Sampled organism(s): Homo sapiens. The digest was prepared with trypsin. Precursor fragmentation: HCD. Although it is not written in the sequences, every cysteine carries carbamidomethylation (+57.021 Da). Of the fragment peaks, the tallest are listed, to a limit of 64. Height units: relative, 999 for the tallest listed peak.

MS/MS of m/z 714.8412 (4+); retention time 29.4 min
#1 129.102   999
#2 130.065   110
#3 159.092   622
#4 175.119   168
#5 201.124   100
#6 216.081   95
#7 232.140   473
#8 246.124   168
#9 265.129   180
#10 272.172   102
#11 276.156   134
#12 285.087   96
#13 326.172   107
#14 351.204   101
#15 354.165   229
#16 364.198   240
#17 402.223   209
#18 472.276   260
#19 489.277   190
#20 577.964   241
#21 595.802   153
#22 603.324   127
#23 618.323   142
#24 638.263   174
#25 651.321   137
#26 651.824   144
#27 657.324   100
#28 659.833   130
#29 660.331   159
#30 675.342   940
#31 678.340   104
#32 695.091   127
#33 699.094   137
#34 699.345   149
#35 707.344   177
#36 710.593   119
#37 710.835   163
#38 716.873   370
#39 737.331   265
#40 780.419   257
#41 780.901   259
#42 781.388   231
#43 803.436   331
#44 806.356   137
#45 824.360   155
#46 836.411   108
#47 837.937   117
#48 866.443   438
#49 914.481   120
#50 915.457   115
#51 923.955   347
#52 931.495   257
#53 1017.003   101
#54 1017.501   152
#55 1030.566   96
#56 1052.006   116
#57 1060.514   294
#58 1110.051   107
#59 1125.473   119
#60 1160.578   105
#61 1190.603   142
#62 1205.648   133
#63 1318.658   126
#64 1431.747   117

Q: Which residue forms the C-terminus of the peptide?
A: R (arginine).

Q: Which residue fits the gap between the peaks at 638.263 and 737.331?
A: Observed 99.068, residue mass 99.068, matched to valine (V).

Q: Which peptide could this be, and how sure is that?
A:
1. KCM[Oxidation]TTVSWDGDKLQCVQKGEKEGR [confident, 99%]

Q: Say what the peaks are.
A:
y1 +R: 175.12
y2 +G: 232.14
y4 +KE: 489.28
y5 +E: 618.32
y6 +G: 675.34
y7 +K: 803.44
y7²⁺: 402.22
y8 +Q: 931.50
y9 +V: 1030.57
y10 +C: 1190.60
y10²⁺: 595.80
y11 +Q: 1318.66
y11²⁺: 659.83
y12 +L: 1431.75
y13²⁺ +K: 780.42
y14²⁺ +D: 837.94
y15²⁺ +G: 866.44
y15³⁺: 577.96
y16²⁺ +D: 923.96
y17²⁺ +W: 1017.00
y17³⁺: 678.34
y18²⁺ +S: 1060.51
y18³⁺: 707.34
y19²⁺ +V: 1110.05
y20²⁺ +T: 1160.58
b5: 638.26
b6 +V: 737.33
b7 +S: 824.36
b9 +WD: 1125.47
y6-H2O: 657.32
y8-NH3: 914.48
y11-NH3²⁺: 651.32
y16-NH3²⁺: 915.46
y18-NH3²⁺: 1052.01
b7-H2O: 806.36
precursor-NH3⁴⁺: 710.59
int TV: 201.12
Imm-W: 159.09
y11-NH3²⁺ 13C: 651.82
y11²⁺ 13C: 660.33
y17²⁺ 13C: 1017.50

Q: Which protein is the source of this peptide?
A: Retinol-binding protein 1 (RBP1, P09455), residues 82 to 105.